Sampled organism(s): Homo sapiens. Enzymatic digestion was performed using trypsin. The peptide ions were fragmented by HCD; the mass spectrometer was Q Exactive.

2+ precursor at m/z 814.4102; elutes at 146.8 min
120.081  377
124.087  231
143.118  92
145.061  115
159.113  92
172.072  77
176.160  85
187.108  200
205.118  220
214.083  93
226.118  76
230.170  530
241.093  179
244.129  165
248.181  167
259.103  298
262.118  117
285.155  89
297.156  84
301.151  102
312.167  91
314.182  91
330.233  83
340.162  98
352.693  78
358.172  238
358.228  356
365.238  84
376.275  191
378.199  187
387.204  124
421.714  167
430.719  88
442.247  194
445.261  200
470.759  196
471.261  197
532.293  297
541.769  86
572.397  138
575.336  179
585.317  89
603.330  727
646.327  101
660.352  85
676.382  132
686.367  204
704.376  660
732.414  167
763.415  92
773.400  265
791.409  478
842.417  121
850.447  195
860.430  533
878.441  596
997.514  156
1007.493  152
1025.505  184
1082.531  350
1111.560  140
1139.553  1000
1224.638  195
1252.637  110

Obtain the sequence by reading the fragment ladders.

The precursor sits at m/z 814.4102 with charge 2+, so the neutral mass is 1626.806 Da.

b series read N-terminus first; origin at a proton (1.007):
b1 358.228: +357.221 = Q with the terminal +229.16
b2 445.261: +87.033 = S
b3 532.293: +87.032 = S
b4 603.330: +71.037 = A
b5 704.376: +101.046 = T
b6 791.409: +87.033 = S
b7 878.441: +87.032 = S
b8 1025.505: +147.064 = F
b9 1082.531: +57.026 = G
b10 1139.553: +57.022 = G
b11 1252.637: +113.084 = L/I
Last b ion to MH+ minus water: 357.17 = an unresolved gap

These steps get as far as [TMT6plex]-QSSATSSFGGL[357.17], leaving the gaps open. L = Leu or Ile.

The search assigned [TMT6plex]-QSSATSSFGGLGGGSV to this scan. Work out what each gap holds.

Gap 357.17 -> GGGSV (357.165)
Peptide mass: 1626.805 Da (calculated).

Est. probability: 99%
Interpreted peaks: 120.08 imm F; 145.06 int(GS); 172.07 int(GGG); 187.11 y2-H2O; 205.12 y2; 230.17 whole tag; 244.13 y3-H2O; 259.10 int(GGGS); 262.12 int(FGG); 285.16 int(GGLG); 301.15 y4-H2O; 330.23 a1; 358.17 y5-H2O; 358.23 b1; 445.26 b2; 471.26 y6-H2O; 532.29 b3; 575.34 a4; 585.32 b4-H2O; 603.33 b4; 676.38 a5; 686.37 b5-H2O; 704.38 b5; 763.42 a6; 773.40 b6-H2O; 791.41 b6; 850.45 a7; 860.43 b7-H2O; 878.44 b7; 997.51 a8; 1007.49 b8-H2O; 1025.51 b8; 1082.53 b9; 1111.56 a10; 1139.55 b10; 1224.64 a11; 1252.64 b11